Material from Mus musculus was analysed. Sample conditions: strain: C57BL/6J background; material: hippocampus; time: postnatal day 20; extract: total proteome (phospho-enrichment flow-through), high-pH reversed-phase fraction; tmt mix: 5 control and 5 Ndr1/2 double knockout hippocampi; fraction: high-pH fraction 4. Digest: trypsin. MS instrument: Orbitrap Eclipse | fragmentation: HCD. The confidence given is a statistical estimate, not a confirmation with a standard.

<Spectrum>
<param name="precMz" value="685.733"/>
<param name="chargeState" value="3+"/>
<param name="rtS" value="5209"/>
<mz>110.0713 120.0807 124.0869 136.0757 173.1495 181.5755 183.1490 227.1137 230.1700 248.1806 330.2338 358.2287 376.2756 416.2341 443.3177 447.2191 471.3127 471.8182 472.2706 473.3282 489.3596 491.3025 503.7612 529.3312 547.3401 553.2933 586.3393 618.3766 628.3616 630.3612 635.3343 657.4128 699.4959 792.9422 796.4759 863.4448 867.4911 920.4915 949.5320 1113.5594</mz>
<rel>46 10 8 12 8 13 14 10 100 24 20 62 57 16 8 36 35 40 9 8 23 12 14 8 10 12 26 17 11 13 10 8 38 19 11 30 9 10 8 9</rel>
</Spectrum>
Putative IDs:
- (tmt)-QLPIDSDDSRPLLK(tmt) (near certain, 99%)
Modifications: a TMT 6/10/11-plex tag on the N-terminus and a TMT 6/10/11-plex tag on K14 | Matched intensity: 53% | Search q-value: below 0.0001 | Protein match: Glutamate receptor ionotropic, kainate 3 (Grik3, B1AS29) | Observed mass: 2054.177 Da
Annotation: [(376.2756, "y1"), (489.3596, "y2"), (699.4959, "y4"), (471.8182, "y6^2+"), (529.3312, "y7^2+"), (630.3612, "y9^2+"), (792.9422, "y12^2+"), (358.2287, "b1"), (471.3127, "b2"), (796.4759, "b5"), (1113.5594, "b8"), (330.2338, "a1"), (443.3177, "a2"), (230.1700, "tag ion")]